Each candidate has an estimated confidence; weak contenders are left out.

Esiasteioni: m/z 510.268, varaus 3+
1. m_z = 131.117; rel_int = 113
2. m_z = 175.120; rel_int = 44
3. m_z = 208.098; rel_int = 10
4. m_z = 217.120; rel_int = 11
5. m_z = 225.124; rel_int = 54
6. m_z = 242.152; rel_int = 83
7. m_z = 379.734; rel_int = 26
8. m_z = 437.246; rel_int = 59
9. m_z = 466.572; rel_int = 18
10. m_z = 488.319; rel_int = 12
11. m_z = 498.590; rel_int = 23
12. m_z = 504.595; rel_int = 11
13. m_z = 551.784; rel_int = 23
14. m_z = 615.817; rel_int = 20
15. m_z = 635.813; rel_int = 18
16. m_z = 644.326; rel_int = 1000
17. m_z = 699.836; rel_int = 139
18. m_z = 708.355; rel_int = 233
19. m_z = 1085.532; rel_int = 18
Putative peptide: LQGQNDDRNSIIR (confidence 0.99)
Modifications: none; Matched intensity: 91%; Bonds covered: 8 of 12; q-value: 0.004
Labelled peaks: 644.33: y11++ | 708.36: y12++ | 699.84: y12-NH3++ | 242.15: b2 | 437.25: y7++ | 225.12: b2-NH3 | 175.12: y1 | 379.73: y6++ | 551.78: y9++ | 615.82: y10++ | 1085.53: y9-NH3 | 635.81: y11-NH3++ | 488.32: y4 | 504.60: p-NH3+++

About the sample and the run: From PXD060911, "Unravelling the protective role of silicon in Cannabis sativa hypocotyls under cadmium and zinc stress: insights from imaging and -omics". The sample was prepared from Cannabis sativa. Sample details: material: hypocotyl; treatment: cadmium + silicon. Enzyme: trypsin. MS/MS on TripleTOF 6600, fragmentation by CID.